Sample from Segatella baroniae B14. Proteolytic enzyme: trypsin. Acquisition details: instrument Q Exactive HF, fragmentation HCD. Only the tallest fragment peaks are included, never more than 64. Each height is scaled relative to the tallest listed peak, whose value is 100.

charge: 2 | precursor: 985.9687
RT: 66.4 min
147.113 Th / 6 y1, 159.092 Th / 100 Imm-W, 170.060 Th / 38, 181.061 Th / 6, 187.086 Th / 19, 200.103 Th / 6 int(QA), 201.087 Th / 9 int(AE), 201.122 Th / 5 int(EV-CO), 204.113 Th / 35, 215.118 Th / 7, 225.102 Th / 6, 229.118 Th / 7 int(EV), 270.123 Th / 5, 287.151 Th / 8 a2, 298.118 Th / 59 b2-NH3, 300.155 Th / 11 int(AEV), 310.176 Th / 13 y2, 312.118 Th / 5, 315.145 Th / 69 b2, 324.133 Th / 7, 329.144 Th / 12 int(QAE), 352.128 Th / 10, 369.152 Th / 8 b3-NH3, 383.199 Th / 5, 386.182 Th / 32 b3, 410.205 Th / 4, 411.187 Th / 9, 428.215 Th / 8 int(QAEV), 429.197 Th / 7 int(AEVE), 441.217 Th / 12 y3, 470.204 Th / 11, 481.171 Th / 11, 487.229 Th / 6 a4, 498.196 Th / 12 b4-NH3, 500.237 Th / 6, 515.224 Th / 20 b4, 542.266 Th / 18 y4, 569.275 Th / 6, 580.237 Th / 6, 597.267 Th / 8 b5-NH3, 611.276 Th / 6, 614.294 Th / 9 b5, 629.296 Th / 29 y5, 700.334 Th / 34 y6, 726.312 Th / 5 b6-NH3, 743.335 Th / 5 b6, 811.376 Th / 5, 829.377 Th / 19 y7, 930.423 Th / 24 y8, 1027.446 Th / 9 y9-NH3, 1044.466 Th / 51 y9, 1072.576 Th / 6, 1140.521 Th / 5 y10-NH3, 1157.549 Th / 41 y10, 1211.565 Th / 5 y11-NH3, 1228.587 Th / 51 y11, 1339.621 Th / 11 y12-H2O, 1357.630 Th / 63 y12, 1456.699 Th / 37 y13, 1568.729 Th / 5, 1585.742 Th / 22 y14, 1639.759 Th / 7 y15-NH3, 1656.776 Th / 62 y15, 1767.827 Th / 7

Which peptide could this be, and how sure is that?
WQAEVEALNTEASTMYK
Probability correct: 0.90

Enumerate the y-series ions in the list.
y1, y2, y3, y4, y5, y6, y7, y8, y9, y10, y11, y12, y13, y14 and y15.

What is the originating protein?
Cationic outer membrane protein OmpH (ompH_2, D8DT45), residues 51 to 67.